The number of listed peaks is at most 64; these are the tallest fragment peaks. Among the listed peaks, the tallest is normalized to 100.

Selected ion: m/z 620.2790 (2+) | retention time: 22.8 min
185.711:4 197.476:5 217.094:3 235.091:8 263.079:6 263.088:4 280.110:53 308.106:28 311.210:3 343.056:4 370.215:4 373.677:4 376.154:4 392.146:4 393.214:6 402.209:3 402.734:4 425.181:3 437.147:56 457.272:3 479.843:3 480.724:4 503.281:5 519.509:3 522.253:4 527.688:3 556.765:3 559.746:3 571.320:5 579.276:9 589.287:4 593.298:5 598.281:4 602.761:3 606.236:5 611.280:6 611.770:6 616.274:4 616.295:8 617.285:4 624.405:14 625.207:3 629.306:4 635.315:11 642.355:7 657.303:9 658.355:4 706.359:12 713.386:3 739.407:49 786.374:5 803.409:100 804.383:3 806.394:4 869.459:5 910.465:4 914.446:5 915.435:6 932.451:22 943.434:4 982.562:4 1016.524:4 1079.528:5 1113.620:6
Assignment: C(cam)FEPANQM(ox)VK (confidence 99%)
PTMs: carbamidomethylation on C1 and oxidation on M8 | Formula: C52H82N14O17S2 | Calculated monoisotopic mass: 1238.5424 Da | Mass error: +0.9 ppm | Share of listed intensity explained: 66% | Bond coverage: 6 of 9 | Order taken from the database: N6-Q7, M8-K10
Peak assignments: a2+ = 280.110; b2+ = 308.106; y3+ = 393.214; y7++ = 402.209; b3+ = 437.147; y5-CH4SO+ = 571.320; p-H2O++ = 611.280; p-NH3++ = 611.770; y5+ = 635.315; y6-CH4SO+ = 642.355; int. PANQM(ox)V = 657.303; y6+ = 706.359; y7-CH4SO+ = 739.407; y7-NH3+ = 786.374; y7+ = 803.409; y8-H2O+ = 914.446; y8-NH3+ = 915.435; y8+ = 932.451; y9+ = 1079.528

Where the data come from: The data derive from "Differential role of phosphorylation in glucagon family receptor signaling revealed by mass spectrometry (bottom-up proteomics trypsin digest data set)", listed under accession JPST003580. This one is from Homo sapiens. The study asks which C-terminal tail residues of glucagon-family class B1 GPCRs (GCGR, GIPR, GLP-1R) become phosphorylated after agonist stimulation. In this bottom-up dataset, HEK293-derived cells transiently expressing FLAG-tagged GCGR or GIPR were stimulated for 10 min with 1 µM native peptide agonist or DMSO vehicle. In a further GCGR experiment, cells were treated with a biotinylated agonist or antagonist and the receptor was enriched on streptavidin. Receptors were immunoprecipitated or enriched and digested with trypsin for phosphopeptide quantification. Sample conditions: strain: FreeStyle 293-F; material: cells; treatment: vehicle (DMSO); time: 10 min. Protease used: trypsin.